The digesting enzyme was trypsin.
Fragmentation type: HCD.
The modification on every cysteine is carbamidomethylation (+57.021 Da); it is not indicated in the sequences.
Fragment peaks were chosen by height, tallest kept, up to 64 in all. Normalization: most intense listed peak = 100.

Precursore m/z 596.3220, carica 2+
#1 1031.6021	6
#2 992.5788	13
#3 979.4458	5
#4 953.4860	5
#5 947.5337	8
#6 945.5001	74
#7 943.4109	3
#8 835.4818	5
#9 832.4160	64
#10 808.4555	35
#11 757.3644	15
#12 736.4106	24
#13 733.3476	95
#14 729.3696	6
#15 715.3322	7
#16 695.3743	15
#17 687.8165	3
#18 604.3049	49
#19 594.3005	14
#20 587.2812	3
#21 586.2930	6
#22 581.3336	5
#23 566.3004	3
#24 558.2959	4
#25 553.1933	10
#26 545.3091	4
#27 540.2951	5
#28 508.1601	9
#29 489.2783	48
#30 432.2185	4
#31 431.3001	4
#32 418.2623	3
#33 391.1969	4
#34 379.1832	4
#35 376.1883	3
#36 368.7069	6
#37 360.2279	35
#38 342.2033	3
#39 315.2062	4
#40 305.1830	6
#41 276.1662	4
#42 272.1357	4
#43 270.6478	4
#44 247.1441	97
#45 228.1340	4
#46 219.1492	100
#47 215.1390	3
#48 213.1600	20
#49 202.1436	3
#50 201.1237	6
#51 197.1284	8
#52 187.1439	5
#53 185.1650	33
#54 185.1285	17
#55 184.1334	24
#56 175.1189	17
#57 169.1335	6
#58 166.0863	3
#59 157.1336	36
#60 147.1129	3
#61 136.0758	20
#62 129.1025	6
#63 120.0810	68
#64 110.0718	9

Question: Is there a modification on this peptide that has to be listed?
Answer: Affirmative: deamidation on N6.

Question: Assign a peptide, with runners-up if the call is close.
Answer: FVLVEN[Deamidated]GGVTR
Confidence: high, 99%

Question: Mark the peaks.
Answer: 175.1189 y1 | 276.1662 y2 | 489.2783 y5 | 604.3049 y6 | 733.3476 y7 | 832.4160 y8 | 945.5001 y9 | 247.1441 b2 | 360.2279 b3 | 586.2930 y6-H2O | 587.2812 y6-NH3 | 715.3322 y7-H2O | 219.1492 a2 | 185.1650 VL-CO internal | 201.1237 VT internal | 213.1600 VL internal | 342.2033 LVE internal | 120.0810 immonium F

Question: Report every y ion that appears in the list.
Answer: y1, y2, y5, y6, y7, y8 and y9.

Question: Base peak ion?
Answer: m/z 219.1492 is identified as a2, representing the first 2 residues (FV), charge 1+, minus CO.

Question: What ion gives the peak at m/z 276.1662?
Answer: m/z 276.1662 = y2; the last 2 residues (TR), charge 1+.